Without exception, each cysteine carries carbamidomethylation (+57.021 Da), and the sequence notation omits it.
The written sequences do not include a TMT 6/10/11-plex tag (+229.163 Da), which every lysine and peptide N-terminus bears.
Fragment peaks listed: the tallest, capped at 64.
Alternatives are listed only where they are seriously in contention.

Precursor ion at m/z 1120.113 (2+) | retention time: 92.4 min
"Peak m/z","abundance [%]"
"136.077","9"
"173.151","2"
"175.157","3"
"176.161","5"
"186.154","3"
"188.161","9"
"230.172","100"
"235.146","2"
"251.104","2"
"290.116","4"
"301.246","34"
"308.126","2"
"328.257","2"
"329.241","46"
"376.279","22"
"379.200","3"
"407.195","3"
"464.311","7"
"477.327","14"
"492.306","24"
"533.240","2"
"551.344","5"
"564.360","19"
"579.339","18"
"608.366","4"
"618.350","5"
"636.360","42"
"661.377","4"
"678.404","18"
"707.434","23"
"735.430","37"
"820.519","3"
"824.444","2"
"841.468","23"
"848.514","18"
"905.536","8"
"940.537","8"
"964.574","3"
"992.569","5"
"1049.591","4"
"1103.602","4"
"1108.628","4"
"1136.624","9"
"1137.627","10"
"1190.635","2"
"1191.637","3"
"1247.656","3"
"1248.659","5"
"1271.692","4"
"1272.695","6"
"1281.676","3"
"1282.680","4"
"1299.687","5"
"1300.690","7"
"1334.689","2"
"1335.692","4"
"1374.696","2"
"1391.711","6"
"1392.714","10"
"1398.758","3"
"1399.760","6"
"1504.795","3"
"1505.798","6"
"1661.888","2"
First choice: VYSGVLGSGSYVYNSTK (99%)
PTMs: only the fixed ones
Chemical formula: C96[13C]8H161N21[15N]2O31
Calculated mass: 2238.1938 Da
Backbone bonds with an ion: 16 of 16
Protein match: Elongation factor G (fusA, B8G1W3)
Residues: 329-345
Measured neutral mass: 2238.211 Da
Residues whose order the peaks leave open: none
Fragment matches: 136.077 immonium Y, 230.172 whole tag, 251.104 int. YS, 290.116 int. YSG-H2O, 301.246 a1+, 308.126 int. YSG, 329.241 b1+, 376.279 y1+, 407.195 int. YSGV, 464.311 a2+, 477.327 y2+, 492.306 b2+, 551.344 a3+, 564.360 y3+, 579.339 b3+, 608.366 a4+, 618.350 b4-H2O+, 636.360 b4+, 661.377 y4-NH3+, 678.404 y4+, 707.434 a5+, 735.430 b5+, 820.519 a6+, 824.444 y5-NH3+, 841.468 y5+, 848.514 b6+, 905.536 b7+, 940.537 y6+, 964.574 a8+, 992.569 b8+, 1049.591 b9+, 1103.602 y7+, 1108.628 a10+, 1136.624 b10+, 1137.627 b10+ isotope, 1190.635 y8+, 1191.637 y8+ isotope, 1247.656 y9+, 1248.659 y9+ isotope, 1271.692 a11+, 1272.695 a11+ isotope, 1281.676 b11-H2O+, 1299.687 b11+, 1300.690 b11+ isotope, 1334.689 y10+, 1374.696 y11-NH3+, 1391.711 y11+, 1392.714 y11+ isotope, 1398.758 b12+, 1504.795 y12+, 1505.798 y12+ isotope

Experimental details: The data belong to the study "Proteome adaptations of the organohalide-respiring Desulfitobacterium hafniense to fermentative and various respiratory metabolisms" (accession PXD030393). Material from Desulfitobacterium hafniense DCB-2 was analysed. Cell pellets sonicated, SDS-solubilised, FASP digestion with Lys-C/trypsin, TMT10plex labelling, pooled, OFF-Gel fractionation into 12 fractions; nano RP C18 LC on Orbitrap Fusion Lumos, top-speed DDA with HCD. Sample details: strain: DCB-2; material: cells; extract: OFF-Gel peptide fraction; fraction: 12. Digestion protease: trypsin. The mass spectrometer used was Orbitrap Fusion Lumos, with HCD as the fragmentation method.